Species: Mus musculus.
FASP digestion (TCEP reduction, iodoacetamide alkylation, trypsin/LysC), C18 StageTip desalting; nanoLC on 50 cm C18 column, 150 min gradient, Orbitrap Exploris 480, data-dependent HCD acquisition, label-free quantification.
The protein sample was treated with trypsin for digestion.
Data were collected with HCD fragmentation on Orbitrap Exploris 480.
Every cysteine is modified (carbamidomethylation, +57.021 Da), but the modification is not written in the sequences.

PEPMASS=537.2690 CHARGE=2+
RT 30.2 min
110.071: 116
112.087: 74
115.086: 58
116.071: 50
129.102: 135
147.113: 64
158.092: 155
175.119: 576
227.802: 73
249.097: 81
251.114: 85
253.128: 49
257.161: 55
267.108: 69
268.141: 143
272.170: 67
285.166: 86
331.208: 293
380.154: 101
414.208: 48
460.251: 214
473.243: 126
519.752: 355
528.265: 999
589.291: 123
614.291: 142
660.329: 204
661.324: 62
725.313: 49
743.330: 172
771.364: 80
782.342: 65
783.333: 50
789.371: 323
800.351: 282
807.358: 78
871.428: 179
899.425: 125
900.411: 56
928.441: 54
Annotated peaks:
Imm-R-NH3: 112.087
y1-NH3: 158.092
y1: 175.119
y2-NH3: 257.161
b2-NH3: 268.141
b2: 285.166
y3: 331.208
b3: 414.208
y4: 460.251
y8^2: 473.243
p-H2O^2: 528.265
y5: 589.291
b5: 614.291
y6: 660.329
b6-H2O: 725.313
b6: 743.330
y7-H2O: 771.364
b7-H2O: 782.342
b7-NH3: 783.333
y7: 789.371
b7: 800.351
a8: 871.428
b8: 899.425
y8-NH3: 928.441
Proposed peptide: QREAEEGVR, probability 0.99
Modified residues: none; Molecular formula: C42H72N16O17; Theoretical neutral mass: 1072.5261 Da; Precursor mass error: -2.5 ppm; Matched intensity: 76%; Protein match: Plectin (Plec, Q9QXS1); Position in protein: 2704-2712; Measured neutral mass: 1072.523 Da; Residues whose order the peaks leave open: none